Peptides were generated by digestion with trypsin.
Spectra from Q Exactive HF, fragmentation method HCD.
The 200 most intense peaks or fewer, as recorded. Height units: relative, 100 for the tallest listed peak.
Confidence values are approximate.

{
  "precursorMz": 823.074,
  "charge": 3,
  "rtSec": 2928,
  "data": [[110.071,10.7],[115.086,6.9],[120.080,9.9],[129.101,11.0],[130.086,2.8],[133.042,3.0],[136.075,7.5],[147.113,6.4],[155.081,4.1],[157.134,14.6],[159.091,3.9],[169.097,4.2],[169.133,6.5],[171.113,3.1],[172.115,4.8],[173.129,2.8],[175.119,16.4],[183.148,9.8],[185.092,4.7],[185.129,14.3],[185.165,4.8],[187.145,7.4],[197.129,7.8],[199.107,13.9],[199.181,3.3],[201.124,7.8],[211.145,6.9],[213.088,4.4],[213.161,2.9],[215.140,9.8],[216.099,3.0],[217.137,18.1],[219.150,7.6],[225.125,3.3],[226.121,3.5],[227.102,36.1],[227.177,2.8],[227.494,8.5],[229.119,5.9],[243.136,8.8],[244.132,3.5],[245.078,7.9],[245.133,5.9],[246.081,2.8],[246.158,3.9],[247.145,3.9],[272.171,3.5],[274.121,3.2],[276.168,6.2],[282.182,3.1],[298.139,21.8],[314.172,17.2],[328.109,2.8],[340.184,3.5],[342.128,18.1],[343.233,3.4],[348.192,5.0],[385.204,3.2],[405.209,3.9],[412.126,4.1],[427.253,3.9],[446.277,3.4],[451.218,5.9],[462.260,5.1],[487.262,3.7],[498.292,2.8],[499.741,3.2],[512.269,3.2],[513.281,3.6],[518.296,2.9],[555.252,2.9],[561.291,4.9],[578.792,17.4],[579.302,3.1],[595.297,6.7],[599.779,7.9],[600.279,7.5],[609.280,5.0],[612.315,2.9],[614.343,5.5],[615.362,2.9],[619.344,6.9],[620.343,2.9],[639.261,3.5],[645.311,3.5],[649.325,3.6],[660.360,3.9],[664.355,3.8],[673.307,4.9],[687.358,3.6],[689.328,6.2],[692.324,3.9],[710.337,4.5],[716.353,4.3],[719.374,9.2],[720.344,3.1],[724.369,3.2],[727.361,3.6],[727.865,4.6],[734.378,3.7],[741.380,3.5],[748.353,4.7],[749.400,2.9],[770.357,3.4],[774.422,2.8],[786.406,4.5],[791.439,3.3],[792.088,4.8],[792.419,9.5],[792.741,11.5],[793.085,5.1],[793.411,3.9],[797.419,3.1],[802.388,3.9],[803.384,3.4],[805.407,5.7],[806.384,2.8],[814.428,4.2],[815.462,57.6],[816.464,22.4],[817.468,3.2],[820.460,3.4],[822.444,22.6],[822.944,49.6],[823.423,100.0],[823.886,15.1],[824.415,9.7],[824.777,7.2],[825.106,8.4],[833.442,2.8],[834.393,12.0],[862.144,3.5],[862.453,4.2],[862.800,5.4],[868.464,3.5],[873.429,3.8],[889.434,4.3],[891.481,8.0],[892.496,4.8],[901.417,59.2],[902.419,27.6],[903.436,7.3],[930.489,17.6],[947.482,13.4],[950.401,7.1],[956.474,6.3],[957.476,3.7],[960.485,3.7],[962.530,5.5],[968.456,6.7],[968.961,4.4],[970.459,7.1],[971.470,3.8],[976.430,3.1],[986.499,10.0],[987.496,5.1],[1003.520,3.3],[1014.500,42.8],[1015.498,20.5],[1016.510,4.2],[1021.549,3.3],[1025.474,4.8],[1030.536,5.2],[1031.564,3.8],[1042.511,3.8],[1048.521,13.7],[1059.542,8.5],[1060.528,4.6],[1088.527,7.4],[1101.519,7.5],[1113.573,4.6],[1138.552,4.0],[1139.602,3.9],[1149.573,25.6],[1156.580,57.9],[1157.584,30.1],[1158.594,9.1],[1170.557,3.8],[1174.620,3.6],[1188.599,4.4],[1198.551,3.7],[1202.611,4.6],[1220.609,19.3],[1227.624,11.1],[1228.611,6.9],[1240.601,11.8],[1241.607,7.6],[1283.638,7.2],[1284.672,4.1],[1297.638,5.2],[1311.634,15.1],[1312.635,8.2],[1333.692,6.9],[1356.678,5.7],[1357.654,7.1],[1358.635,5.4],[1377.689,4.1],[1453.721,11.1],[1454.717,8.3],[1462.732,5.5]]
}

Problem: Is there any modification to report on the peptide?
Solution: Yes, the peptide carries carbamidomethylation on C6.

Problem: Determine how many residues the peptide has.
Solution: Number of residues: 22.

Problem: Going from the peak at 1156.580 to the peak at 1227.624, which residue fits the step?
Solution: A gap of 71.044 fits alanine (A), residue mass 71.037.

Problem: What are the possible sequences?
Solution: GRGELC(cam)LDLPEAPEDPVTLETR
Match probability: 99%

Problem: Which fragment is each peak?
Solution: y_1 = 175.119; y_2 = 276.168; y_3 = 405.209; y_4 = 518.296; y_5 = 619.344; y_7 = 815.462; y_8 = 930.489; y_9 = 1059.542; y_10 = 1156.580; y_10++ = 578.792; y_11 = 1227.624; y_12 = 1356.678; y_13 = 1453.721; y_13++ = 727.361; b_5 = 513.281; b_6 = 673.307; b_7 = 786.406; b_8 = 901.417; b_8++ = 451.218; b_9 = 1014.500; b_11 = 1240.601; b_12 = 1311.634; y_9-NH3 = 1042.511; y_16-NH3++ = 889.434; b_21-NH3++ = 1138.552; a_6 = 645.311; a_8 = 873.429; a_12 = 1283.638; int. PEA = 298.139; int. PED = 342.128; int. PEAPED = 639.261; immonium C(cam) = 133.042; y_5 isotope = 620.343; y_13++ isotope = 727.865; y_7 isotope = 816.464; y_7 2nd isotope = 817.468; b_8 isotope = 902.419; b_9 isotope = 1015.498; b_9 2nd isotope = 1016.510; y_10 isotope = 1157.584; y_10 2nd isotope = 1158.594; b_11 isotope = 1241.607; b_12 isotope = 1312.635; y_13 isotope = 1454.717
Another precursor seems to contribute: AIELATTLDESLTNR (2+, m/z 823.94): b_2 = 185.129; b_3 = 314.172; b_4 = 427.253; b_5 = 498.292; y_7 = 834.393; y_8 = 947.482; y_9 = 1048.521; y_10 = 1149.573; y_11 = 1220.609; y_12 = 1333.692; y_13 = 1462.732